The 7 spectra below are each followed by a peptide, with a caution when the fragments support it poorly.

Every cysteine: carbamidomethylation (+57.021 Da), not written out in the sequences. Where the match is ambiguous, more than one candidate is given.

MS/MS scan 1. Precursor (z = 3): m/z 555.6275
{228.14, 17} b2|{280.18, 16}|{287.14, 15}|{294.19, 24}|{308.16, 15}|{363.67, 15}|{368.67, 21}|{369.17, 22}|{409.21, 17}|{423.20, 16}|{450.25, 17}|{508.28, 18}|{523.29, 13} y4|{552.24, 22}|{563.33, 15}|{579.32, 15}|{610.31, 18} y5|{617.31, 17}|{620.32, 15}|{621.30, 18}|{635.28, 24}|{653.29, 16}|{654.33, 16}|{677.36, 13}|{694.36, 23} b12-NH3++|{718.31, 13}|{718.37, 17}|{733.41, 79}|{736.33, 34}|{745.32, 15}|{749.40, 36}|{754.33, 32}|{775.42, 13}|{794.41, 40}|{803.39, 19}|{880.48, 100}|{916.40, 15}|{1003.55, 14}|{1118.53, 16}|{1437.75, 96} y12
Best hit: NLSWRDGLISVYNK
Estimated confidence: tentative
Neutral mass: 1663.861 Da

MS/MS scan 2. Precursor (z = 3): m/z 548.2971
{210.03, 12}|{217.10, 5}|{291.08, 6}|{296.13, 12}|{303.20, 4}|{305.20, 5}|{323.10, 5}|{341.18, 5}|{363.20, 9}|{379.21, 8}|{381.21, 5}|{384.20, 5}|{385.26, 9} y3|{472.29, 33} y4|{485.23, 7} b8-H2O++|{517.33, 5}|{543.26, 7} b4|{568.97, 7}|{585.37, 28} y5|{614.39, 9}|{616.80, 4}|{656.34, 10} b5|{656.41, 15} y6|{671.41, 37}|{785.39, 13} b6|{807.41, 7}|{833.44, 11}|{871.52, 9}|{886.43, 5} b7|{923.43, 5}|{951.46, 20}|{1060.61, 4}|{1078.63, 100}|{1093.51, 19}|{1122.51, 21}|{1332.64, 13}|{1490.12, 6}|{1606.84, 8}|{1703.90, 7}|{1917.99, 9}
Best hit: QREELETTALSLPR
Estimated confidence: confident
Precursor mass error: +0.5 ppm; Taxon: Saccharomyces cerevisiae; Neutral mass: 1641.869 Da; Residues the ladder does not order: Q1-E4, L12-R14

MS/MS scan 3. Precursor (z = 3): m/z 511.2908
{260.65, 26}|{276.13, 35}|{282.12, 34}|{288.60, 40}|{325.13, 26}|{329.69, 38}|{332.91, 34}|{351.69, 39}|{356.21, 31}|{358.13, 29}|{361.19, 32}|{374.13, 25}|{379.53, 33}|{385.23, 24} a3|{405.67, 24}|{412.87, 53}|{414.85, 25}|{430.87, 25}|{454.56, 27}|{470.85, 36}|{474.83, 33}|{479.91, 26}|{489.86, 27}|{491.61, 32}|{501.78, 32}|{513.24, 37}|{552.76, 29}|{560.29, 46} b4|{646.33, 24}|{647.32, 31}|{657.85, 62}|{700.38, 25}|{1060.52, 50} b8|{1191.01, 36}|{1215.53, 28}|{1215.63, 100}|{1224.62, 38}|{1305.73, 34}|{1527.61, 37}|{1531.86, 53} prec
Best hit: RQQFKENEILVK
Estimated confidence: tentative
Neutral mass: 1530.851 Da

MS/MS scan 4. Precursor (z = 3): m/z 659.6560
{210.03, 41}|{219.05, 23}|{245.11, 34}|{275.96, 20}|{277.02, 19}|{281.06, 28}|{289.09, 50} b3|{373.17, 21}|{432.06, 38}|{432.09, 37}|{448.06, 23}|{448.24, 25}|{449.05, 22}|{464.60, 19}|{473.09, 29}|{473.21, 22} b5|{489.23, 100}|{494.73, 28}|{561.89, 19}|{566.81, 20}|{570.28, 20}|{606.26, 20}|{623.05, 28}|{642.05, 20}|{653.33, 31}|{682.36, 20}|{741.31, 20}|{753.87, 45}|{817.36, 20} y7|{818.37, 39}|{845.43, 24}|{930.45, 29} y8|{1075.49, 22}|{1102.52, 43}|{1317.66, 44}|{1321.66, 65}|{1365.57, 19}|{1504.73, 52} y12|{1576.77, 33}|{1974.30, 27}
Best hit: CGALAPYWKIPDNSEQK
Estimated confidence: fairly confident
Precursor mass error: -0.0 ppm; Taxon: Saccharomyces cerevisiae; Neutral mass: 1975.946 Da; Residues the ladder does not order: C1-A3, L4-A5, P6-K9, P11-K17

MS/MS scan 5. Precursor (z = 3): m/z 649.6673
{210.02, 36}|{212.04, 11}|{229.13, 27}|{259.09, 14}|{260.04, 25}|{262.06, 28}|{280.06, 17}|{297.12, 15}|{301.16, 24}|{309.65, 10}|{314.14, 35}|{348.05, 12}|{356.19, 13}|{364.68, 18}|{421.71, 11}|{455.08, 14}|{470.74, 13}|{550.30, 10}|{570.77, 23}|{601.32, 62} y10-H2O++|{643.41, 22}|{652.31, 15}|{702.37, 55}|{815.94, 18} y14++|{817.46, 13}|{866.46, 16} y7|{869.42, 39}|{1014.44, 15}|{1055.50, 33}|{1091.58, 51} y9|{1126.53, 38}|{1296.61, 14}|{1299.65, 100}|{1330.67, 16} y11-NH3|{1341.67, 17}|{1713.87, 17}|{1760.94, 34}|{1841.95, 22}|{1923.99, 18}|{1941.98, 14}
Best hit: TSQPSVQQPQNEYSLLK
Estimated confidence: tentative
Neutral mass: 1945.980 Da

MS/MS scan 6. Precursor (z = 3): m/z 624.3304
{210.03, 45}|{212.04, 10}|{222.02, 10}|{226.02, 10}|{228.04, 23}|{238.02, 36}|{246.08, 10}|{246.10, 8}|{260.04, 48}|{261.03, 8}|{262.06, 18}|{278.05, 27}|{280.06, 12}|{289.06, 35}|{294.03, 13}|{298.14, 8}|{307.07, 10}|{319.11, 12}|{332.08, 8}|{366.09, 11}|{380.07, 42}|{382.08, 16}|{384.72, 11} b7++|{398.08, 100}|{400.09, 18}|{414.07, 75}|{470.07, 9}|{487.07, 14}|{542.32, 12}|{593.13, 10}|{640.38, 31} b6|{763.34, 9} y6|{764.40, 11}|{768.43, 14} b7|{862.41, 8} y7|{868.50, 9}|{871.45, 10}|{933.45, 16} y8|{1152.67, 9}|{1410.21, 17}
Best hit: RLDGVVQVAAVNCDLNK
Estimated confidence: fairly confident
Precursor mass error: -2.0 ppm; Taxon: Saccharomyces cerevisiae; Neutral mass: 1869.969 Da; Residues the ladder does not order: R1-V6, V8-A9, N12-K17

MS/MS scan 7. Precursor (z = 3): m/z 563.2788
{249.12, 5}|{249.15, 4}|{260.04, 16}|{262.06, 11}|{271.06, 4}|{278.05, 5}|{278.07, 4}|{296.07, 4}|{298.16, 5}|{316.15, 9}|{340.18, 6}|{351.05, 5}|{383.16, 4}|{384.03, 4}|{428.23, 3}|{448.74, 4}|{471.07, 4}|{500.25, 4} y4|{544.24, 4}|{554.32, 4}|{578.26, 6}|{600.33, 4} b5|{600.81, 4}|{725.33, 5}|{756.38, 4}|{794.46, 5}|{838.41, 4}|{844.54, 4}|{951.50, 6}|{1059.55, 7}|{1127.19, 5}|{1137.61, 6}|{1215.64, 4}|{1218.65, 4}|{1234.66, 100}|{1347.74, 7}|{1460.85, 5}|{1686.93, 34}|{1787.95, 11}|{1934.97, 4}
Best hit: NQPLFMETLNNPNR
Estimated confidence: tentative
Neutral mass: 1686.815 Da

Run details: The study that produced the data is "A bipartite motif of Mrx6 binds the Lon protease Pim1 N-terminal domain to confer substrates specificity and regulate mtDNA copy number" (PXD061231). The biological source of the sample is Saccharomyces cerevisiae. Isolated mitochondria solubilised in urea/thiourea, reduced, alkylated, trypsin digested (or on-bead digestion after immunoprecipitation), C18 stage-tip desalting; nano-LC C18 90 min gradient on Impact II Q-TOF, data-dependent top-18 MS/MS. The enzyme used for digestion was trypsin. The instrument was impact II. Processing: isotope clusters collapsed and converted to charge 1; other peaks left as measured.